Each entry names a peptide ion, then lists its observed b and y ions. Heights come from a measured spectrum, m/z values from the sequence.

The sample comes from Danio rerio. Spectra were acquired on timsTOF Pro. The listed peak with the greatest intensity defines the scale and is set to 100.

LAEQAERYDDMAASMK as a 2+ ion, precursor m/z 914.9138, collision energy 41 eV
278.1533/68(y2) 314.1711/48(b3) 365.1853/62(y3) 436.2224/83(y4) 442.2296/40(b4)
507.2596/11(y5) 513.2667/11(b5) 638.3000/100(y6) 642.3093/11(b6) 753.3270/94(y7)
798.4105/33(b7) 868.3539/33(y8) 1031.4172/23(y9) 1076.5007/14(b9) 1191.5277/58(b10)
1387.5980/11(y12) 1393.6052/17(b12) 1682.7148/42(b15)

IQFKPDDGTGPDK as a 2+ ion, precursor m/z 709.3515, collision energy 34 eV
242.1499/15(b2) 262.1397/5(y2) 359.1925/12(y3) 389.2183/20(b3) 416.2140/14(y4)
517.2617/11(y5) 517.3133/11(b4) 574.2831/17(y6) 689.3101/11(y7) 729.3930/7(b6)
804.3370/2(y8) 844.4199/12(b7) 901.3898/100(y9) 901.4414/7(b8) 1002.4891/15(b9)
1029.4847/17(y10) 1059.5105/6(b10) 1176.5531/16(y11) 1271.5902/3(b12)

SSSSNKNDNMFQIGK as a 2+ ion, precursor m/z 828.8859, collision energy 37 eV
204.1343/50(y2) 317.2183/41(y3) 445.2769/100(y4) 463.1783/22(b5) 591.2733/60(b6)
592.3453/69(y5) 705.3162/72(b7) 723.3858/23(y6) 820.3431/38(b8) 837.4287/41(y7)
934.3860/76(b9) 952.4557/34(y8) 1065.4265/30(b10) 1066.4987/61(y9) 1212.4950/28(b11)
1340.5536/11(b12)

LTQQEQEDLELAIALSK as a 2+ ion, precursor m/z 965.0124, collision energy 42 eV
347.2289/74(y3) 418.2660/100(y4) 471.2562/21(b4) 531.3501/56(y5) 600.2988/31(b5)
602.3872/33(y6) 728.3574/25(b6) 844.5139/44(y8) 857.4000/10(b7) 957.5979/25(y9)
1329.7261/11(y12)